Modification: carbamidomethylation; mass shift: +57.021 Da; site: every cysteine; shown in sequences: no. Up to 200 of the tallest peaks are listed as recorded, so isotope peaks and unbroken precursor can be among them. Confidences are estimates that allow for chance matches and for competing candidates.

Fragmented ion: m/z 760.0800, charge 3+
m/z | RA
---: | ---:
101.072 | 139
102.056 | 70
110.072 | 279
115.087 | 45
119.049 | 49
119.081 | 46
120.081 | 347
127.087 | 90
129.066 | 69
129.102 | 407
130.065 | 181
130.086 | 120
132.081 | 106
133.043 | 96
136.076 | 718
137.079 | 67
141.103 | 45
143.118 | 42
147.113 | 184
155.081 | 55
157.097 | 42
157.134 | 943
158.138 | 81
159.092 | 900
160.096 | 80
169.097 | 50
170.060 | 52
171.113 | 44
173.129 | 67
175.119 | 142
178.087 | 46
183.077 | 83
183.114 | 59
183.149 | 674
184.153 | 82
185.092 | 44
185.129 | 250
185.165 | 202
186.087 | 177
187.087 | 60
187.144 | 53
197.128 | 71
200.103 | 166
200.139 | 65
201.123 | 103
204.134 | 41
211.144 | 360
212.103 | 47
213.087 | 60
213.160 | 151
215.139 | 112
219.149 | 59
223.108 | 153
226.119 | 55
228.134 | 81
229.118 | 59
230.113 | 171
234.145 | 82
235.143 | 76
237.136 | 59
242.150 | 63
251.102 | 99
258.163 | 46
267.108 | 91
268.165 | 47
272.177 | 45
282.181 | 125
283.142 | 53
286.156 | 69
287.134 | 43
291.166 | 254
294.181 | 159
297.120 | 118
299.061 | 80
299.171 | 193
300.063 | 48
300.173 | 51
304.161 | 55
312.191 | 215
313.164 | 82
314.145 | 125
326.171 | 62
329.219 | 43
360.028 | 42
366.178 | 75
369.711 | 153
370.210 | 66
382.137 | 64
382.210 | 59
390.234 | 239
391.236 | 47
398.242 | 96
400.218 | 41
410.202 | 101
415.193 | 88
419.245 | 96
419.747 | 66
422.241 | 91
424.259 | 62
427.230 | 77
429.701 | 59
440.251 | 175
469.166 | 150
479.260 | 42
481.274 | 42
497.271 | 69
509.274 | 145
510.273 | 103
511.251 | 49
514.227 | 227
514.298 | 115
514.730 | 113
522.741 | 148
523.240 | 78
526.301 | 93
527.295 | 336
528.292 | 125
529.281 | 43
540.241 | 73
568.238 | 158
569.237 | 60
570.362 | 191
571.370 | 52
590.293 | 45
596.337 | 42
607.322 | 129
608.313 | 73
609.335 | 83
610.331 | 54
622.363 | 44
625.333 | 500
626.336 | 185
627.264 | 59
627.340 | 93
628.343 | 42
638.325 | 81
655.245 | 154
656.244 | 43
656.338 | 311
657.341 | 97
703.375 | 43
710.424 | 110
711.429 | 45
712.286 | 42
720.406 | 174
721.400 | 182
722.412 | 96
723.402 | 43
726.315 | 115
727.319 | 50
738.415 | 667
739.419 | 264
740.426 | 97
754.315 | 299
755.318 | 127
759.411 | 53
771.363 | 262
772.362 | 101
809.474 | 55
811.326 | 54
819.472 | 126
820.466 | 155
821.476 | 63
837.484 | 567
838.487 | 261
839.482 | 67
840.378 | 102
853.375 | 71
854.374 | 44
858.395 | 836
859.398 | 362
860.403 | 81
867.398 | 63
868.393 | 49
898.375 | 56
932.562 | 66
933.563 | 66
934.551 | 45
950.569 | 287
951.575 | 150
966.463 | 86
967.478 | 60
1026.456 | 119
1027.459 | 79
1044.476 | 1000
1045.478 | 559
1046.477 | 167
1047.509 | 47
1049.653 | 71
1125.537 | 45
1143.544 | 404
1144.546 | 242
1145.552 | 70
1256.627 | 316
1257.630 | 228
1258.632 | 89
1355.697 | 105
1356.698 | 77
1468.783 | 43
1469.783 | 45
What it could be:
1. ALPLTQGQLVLVWSDEHVGSK as its M+1 isotope - 0.90
Modified residues: none
Molecular formula: C103H165N27O31
Calculated mass: 2276.2165 Da
Intensity explained: 48%
Source protein: Alpha-L-iduronidase (IDUA, P35475)
Residues: 556-576
Taxon: Homo sapiens
Observed mass: 2277.218 Da (M+1 peak)
Order taken from the database: A1-L2, L4-Q8
Peak annotations: y9 (1044.476), a2 (157.134), imm(W) (159.092), y8 (858.395), y9 isotope (1045.478), PLTQGQ internal (625.333), y1-H2O (129.102), y10 (1143.544), y8 isotope (859.398), y5 (527.295), y11 (1256.627), y6 (656.338), imm(H) (110.072), y7 (771.363), y3 (291.166), b2 (185.129), y10 isotope (1144.546), y4 (390.234), y11 isotope (1257.630), y9-NH3^2+ (514.227), PLT internal (312.191), GQL internal (299.171), PLTQGQ internal isotope (626.336), y1 (147.113), PLTQ internal (440.251), y9 2nd isotope (1046.477), PLT-H2O internal (294.181), SDEH internal (469.166), y9^2+ (522.741), imm(Q) (101.072), b3 (282.181), QGQ internal (314.145), y1-NH3 (130.086), y9-H2O (1026.456), y9-NH3^2+ isotope (514.730), y12 (1355.697), y8-H2O (840.378), y7 isotope (772.362), y6 isotope (657.341), GQLV internal (398.242), PLTQGQ internal 2nd isotope (627.340), y11 2nd isotope (1258.632), TQGQ internal (415.193), y2 (234.145), y8 2nd isotope (860.403), a2 isotope (158.138), y6-H2O (638.325), imm(W) isotope (160.096), y9-H2O isotope (1027.459), y9^2+ isotope (523.240), y12 isotope (1356.698), QGQL internal (427.230), EHV internal (366.178), imm(E) (102.056), y10 2nd isotope (1145.552), PLTQG internal (497.271), DEH internal (382.137), y8^2+ (429.701), GQL internal isotope (300.173), y4 isotope (391.236), y10-H2O (1125.537), y13 isotope (1469.783), y13 (1468.783), TQG internal (287.134), PLTQGQ internal 3rd isotope (628.343), LTQG internal (400.218)

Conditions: Organism of origin: Homo sapiens. The sample: material: peripheral blood mononuclear cells; treatment: untreated control; extract: nuclear proteins; method: Q Exactive LC-MS/MS. The digestion used trypsin. The technique used to fragment the peptides was HCD.